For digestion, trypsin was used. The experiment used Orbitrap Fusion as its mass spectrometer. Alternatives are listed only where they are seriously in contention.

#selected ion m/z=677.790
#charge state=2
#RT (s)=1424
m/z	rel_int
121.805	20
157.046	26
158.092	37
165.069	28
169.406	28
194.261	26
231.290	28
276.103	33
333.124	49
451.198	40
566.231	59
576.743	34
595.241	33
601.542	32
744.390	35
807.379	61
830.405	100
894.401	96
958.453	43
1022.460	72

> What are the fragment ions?
451.198 (y3 +EM(ox)R); 566.231 (y4 +D); 894.401 (y7 +SQL); 1022.460 (y8 +Q); 333.124 (b3 +NAM(ox)); 830.405 (y7-CH4SO); 576.743 (y9-NH3++); 158.092 (a2); 276.103 (internal-M(ox)Q)

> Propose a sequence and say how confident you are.
NAM(ox)QSQLDEM(ox)R (very high, 99%)

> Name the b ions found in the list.
b3.

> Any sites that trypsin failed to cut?
No.

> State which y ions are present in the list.
y3, y4, y7 and y8.

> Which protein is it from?
MYH6_7 (MEDL_36678, A0A8S3SV11), residues 1346 to 1356.